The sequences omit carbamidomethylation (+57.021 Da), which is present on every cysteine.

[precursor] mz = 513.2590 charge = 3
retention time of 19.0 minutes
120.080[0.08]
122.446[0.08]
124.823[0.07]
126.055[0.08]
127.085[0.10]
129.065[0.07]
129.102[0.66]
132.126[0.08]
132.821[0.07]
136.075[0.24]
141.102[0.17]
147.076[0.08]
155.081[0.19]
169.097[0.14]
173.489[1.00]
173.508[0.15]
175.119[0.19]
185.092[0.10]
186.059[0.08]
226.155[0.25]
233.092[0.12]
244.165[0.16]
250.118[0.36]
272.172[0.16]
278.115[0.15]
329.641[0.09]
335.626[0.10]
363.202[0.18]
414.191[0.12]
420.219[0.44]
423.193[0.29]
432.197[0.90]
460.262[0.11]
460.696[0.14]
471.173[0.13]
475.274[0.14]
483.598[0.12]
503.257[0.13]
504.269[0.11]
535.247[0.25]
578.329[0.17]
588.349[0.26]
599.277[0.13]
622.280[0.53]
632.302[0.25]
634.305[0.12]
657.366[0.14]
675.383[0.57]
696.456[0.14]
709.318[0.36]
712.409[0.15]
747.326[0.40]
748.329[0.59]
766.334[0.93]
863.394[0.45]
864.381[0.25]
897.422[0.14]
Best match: KPPPPASPGSSDSSAR (99%)
Mods: none; Formula: C64H104N20O24; Precursor mass error: +1.3 ppm; Backbone bonds with an ion: 9 of 15; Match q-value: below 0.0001; Protein: Microtubule-associated protein 1S (Map1s, Q8C052); Residues the ladder does not order: K1-P2, P3-A6, S13-A15
Ion assignments: {"127.085": "internal PG-CO", "141.102": "internal PA-CO", "155.081": "internal PG", "169.097": "internal PA", "175.119": "y1", "185.092": "internal SP", "226.155": "b2", "363.202": "internal PPPA", "420.219": "y4", "423.193": "y9-H2O²⁺", "432.197": "y9²⁺", "535.247": "y5", "588.349": "b6", "599.277": "y13-H2O²⁺", "622.280": "y6", "657.366": "b7-H2O", "675.383": "b7", "709.318": "y7", "748.329": "y8-H2O", "766.334": "y8", "863.394": "y9"}

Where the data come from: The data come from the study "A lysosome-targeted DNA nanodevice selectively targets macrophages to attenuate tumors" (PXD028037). The biological source of the sample is Mus musculus. Protease used: trypsin. Instrument: Orbitrap Fusion Lumos; fragmentation: HCD.